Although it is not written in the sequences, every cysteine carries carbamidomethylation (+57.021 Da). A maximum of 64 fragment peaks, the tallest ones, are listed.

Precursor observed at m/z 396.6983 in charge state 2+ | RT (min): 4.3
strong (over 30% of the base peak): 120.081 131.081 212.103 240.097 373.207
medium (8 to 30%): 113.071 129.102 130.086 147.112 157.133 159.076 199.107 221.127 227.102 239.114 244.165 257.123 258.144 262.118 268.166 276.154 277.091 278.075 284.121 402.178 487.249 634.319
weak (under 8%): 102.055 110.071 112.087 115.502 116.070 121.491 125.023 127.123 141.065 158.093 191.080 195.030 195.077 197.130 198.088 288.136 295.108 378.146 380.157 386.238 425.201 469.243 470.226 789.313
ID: GTFNPEK (0.98)
Chemical formula: C35H53N9O12
Monoisotopic mass: 791.3814 Da
Error: +0.9 ppm
Cleavages seen: 5 of 6
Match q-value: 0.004
Precursor neutral mass: 791.382 Da
Identified fragments: y1 = 147.112; y2 = 276.154; y3 = 373.207; y4 = 487.249; y5 = 634.319; b2 = 159.076; y1-18 = 129.102; y1-17 = 130.086; y2-18 = 258.144; y4-18 = 469.243; y4-17 = 470.226; b2-18 = 141.065; b3-18 = 288.136; b4-18 = 402.178; a2 = 131.081; PE-28 internal = 199.107; NP internal = 212.103; PE internal = 227.102; FN internal = 262.118; Imm-E = 102.055; Imm-F = 120.081

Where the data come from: Digested with trypsin. Data acquired on Orbitrap Fusion Lumos.